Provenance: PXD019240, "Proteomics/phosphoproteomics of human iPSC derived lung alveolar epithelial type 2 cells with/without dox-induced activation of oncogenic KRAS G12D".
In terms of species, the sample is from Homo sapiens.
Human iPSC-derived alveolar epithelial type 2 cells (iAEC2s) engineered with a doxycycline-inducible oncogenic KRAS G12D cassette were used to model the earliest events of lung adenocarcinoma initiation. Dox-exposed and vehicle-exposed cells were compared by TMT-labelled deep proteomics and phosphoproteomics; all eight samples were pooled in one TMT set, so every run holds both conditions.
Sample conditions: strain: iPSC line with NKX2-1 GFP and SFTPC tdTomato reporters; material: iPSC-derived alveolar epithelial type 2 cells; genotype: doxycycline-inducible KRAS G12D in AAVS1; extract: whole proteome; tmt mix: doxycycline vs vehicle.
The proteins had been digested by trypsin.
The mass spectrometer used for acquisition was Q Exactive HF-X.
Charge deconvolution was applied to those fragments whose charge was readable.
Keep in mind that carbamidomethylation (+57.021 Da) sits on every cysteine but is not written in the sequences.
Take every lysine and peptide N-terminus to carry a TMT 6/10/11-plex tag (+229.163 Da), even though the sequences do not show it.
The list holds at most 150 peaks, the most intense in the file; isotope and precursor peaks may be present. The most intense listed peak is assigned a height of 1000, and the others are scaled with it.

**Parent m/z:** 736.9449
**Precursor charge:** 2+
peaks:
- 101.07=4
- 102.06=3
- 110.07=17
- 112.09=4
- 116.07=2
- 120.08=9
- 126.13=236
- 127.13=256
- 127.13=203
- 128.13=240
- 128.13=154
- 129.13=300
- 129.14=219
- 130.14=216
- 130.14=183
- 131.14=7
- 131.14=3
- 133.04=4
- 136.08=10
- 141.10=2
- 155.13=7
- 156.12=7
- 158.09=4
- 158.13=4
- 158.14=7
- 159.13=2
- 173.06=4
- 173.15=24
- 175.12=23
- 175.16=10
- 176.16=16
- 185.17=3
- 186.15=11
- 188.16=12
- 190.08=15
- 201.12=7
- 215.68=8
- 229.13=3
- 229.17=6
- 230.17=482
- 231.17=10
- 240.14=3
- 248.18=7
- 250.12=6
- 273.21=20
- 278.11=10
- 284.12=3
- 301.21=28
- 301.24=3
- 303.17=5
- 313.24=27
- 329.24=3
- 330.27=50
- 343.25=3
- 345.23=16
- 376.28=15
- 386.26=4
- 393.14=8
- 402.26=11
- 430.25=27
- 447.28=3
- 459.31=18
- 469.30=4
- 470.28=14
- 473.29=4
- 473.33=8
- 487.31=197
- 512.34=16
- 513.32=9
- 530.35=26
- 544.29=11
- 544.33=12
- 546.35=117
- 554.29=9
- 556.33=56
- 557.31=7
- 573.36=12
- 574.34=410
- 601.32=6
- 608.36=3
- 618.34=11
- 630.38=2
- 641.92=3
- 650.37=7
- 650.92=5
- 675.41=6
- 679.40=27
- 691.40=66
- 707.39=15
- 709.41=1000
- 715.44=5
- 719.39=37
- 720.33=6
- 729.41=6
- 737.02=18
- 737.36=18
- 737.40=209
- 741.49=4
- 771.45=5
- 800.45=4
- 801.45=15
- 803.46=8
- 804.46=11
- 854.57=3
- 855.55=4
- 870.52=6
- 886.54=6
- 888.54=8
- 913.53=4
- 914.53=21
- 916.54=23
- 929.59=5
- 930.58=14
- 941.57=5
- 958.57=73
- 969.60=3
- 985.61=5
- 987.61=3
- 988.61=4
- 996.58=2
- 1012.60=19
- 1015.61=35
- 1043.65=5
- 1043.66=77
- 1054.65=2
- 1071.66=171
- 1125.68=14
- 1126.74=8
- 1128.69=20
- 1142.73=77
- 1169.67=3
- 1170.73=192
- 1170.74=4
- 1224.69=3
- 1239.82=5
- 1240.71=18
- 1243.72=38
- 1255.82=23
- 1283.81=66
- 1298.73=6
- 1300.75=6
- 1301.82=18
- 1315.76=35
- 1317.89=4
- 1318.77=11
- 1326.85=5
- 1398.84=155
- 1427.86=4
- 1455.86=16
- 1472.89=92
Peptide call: AENGKLVING
Match probability: 99%
PTMs: only the fixed ones | Formula: C59[13C]8H115N15[15N]2O19 | Calculated monoisotopic mass: 1471.8764 Da | Intensity explained: 51% | Backbone bonds with an ion: 8 of 9 | Source protein: Glyceraldehyde-3-phosphate dehydrogenase (GAPDH, P04406) | Location: 62-71 | Organism: Homo sapiens
Interpreted peaks:
m/z 102.06: imm. E
m/z 126.13: tag reporter
m/z 127.13: tag reporter
m/z 127.13: tag reporter
m/z 128.13: tag reporter
m/z 128.13: tag reporter
m/z 129.13: tag reporter
m/z 129.14: tag reporter
m/z 130.14: tag reporter
m/z 130.14: tag reporter
m/z 131.14: tag reporter
m/z 131.14: tag reporter
m/z 173.06: y(2)-NH3+
m/z 190.08: y(2)+
m/z 230.17: whole tag
m/z 231.17: whole tag isotope
m/z 273.21: a(1)+
m/z 301.21: b(1)+
m/z 303.17: y(3)+
m/z 402.26: a(2)+
m/z 430.25: b(2)+
m/z 544.29: b(3)+
m/z 601.32: b(4)+
m/z 855.55: y(6)-NH3+
m/z 929.59: y(7)+
m/z 930.58: a(5)+
m/z 958.57: b(5)+
m/z 1043.66: a(6)+
m/z 1071.66: b(6)+
m/z 1142.73: a(7)+
m/z 1170.73: b(7)+
m/z 1255.82: a(8)+
m/z 1283.81: b(8)+
m/z 1472.89: parent+